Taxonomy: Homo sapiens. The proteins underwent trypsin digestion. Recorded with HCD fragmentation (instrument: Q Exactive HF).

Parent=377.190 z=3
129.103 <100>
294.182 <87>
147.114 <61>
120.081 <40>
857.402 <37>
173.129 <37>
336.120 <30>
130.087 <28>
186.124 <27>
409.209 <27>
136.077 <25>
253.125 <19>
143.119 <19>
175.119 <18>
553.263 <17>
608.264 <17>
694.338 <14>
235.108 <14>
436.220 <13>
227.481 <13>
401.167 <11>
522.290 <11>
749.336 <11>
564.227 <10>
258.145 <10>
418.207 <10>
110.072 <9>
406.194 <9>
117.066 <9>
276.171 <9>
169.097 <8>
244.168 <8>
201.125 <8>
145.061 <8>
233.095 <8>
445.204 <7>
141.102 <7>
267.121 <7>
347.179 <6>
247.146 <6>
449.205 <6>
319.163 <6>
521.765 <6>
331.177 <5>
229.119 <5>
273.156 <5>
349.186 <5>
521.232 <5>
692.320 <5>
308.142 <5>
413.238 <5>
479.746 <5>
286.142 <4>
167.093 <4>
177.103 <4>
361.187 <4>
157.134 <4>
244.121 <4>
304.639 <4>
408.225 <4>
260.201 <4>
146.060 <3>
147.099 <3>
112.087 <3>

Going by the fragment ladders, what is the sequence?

Since the precursor at m/z 377.190 has charge 3+, its neutral mass is 1128.548 Da.

y-ion ladder, read starting at the C-terminus, from H2O plus a proton (19.018):
y1 147.114: +128.096 = K
y2 294.182: +147.068 = F
y3 409.209: +115.027 = D
y4 522.290: +113.081 = L/I
y5 694.338: +172.048 = D(+57.02)
y6 857.402: +163.064 = Y
The whole peptide (MH+) lies 272.15 above the last y ion, matching residues left unassigned

Beginning at a proton (1.007), read the b ions from the N-terminus:
b2 145.061: +144.054 = perhaps G + S (order unknown)
b3 273.156: +128.095 = K
b4 436.220: +163.064 = Y
b5 608.264: +172.044 = D(+57.02)

What the steps support is (144.054 Da)KYD(+57.02)LDFK; they leave the rest open. Read L as L or I.

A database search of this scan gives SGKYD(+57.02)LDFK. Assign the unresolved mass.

The gap of 144.054 is SG, calculated 144.053.
Whole peptide: calculated 1128.545 Da, measured 1128.548.

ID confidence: 0.90
Fragment matches:
147.114 → y1
294.182 → y2
409.209 → y3
522.290 → y4
694.338 → y5
857.402 → y6
521.765 → y8++
145.061 → b2
273.156 → b3
436.220 → b4
608.264 → b5
304.639 → b5++
129.103 → y1-H2O
130.087 → y1-NH3
276.171 → y2-H2O
418.207 → b4-H2O
117.066 → a2
408.225 → a4
186.124 → internal GK
201.125 → internal LD-CO
229.119 → internal LD
258.145 → internal D(+57.02)L-CO
286.142 → internal D(+57.02)L
336.120 → internal YD(+57.02)
349.186 → internal GKY
401.167 → internal D(+57.02)LD
449.205 → internal YD(+57.02)L
564.227 → internal YD(+57.02)LD
120.081 → imm F
136.077 → imm Y